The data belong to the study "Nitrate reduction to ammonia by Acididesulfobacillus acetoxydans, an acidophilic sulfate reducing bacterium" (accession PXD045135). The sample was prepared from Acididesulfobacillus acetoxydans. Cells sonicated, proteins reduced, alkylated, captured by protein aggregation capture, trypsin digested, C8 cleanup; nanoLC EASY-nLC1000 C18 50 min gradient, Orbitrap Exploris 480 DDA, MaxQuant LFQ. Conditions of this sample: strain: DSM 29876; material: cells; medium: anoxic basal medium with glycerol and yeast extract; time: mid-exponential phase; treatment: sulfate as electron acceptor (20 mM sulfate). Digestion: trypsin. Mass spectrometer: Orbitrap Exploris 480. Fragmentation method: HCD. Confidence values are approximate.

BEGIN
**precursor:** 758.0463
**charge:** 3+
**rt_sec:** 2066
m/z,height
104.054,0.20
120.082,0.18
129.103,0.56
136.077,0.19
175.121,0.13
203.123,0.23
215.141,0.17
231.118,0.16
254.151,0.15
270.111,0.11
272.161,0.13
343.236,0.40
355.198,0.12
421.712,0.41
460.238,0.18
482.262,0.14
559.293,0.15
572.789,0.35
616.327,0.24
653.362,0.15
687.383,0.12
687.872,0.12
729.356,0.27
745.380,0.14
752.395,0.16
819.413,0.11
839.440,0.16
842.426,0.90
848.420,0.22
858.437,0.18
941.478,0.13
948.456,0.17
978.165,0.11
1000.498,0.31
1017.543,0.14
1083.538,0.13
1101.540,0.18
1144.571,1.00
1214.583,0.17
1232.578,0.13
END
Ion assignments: 104.05 imm(M), 175.12 y1, 203.12 a2, 231.12 b2, 254.15 internal VGP, 270.11 internal PGD, 421.71 y8²⁺, 460.24 y4, 482.26 internal PGDIV, 559.29 b5, 616.33 y6, 745.38 y7, 842.43 y8, 848.42 y17-H2O²⁺, 941.48 b9, 1000.50 y10, 1083.54 y11-H2O, 1101.54 y11, 1214.58 y12-H2O, 1232.58 y12
Peptide: VMTLNPGDIVMTGTPEGVGPMR (high, 99%)
Mods: none; Formula: C96H162N26O31S3; Mass error: +4.8 ppm; Intensity explained: 48%; Organism: Acididesulfobacillus acetoxydans; Observed mass: 2271.117 Da; Order not shown by the fragments: V1-M2, T3-N5, P6-I9, G13-T14, G17-V18, G19-M21
Likely interfering peptide: LTGVPVEEMLEAAR, charge 2, m/z 757.90; its peaks: 215.14 b2, 272.16 b3, 819.41 y7, 948.46 y8, 1144.57 y10